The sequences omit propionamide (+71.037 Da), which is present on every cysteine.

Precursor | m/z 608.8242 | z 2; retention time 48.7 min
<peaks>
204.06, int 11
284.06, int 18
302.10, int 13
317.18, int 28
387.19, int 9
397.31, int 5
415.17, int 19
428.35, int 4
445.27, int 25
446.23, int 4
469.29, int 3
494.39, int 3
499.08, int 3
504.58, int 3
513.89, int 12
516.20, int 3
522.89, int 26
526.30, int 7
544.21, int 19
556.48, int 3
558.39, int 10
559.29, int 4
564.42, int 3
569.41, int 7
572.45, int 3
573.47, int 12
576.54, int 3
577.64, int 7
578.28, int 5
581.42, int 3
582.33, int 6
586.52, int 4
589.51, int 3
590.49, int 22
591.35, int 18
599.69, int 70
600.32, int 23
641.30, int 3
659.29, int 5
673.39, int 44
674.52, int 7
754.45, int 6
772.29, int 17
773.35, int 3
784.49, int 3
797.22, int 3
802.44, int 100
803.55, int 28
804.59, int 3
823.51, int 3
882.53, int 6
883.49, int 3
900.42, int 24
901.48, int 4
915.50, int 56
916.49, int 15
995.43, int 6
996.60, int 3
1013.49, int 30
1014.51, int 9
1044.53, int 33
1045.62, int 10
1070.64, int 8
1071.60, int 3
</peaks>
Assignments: y7 = 802.44 | precursor-H2O^2 = 599.69 | y8 = 915.50 | y6 = 673.39 | y9 = 1044.53 | b9 = 1013.49 | y3 = 317.18 | y7 M+1 = 803.55 | y9^2 = 522.89 | y4 = 445.27 | b8 = 900.42 | b5 = 544.21 | b4 = 415.17 | b3-H2O = 284.06 | b7 = 772.29 | y8 M+1 = 916.49 | b3 = 302.10 | y10^2 = 573.47 | y9-H2O^2 = 513.89 | y2 = 204.06 | y9 M+1 = 1045.62 | y5 = 558.39 | a4 = 387.19 | b9 M+1 = 1014.51 | b10 = 1070.64 | y6 M+1 = 674.52 | b5-H2O = 526.30 | b7-H2O = 754.45 | b9-H2O = 995.43 | b8-H2O = 882.53 | b6 = 659.29 | b4-H2O = 397.31 | y4 M+1 = 446.23 | b8 M+1 = 901.48 | y5 M+1 = 559.29 | y7-H2O = 784.49 | b7 M+1 = 773.35 | a5 = 516.20 | b10 M+1 = 1071.60 | b6-H2O = 641.30
Sequence: ATEIEDLQLGK - high
PTMs: none
Matched intensity: 84%
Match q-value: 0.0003
Protein: Sporulation protein (CD630_27170, Q183F0)
Residues: 215-225
Organism: Clostridioides difficile

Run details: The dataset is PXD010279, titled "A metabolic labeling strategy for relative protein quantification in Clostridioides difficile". Species of origin: Clostridioides difficile 630. Recorded for this sample: strain: 630Δerm; material: cells; extract: cytosolic protein fraction; medium: brain heart infusion (BHI) complex medium; time: late exponential phase; internal standard: 15N-labelled cells grown on 15N-CDCM. Digestion protease: trypsin. Instrument used: LTQ Orbitrap Velos. Fragmentation used: CID. Fragment tolerance: 0.5 m/z.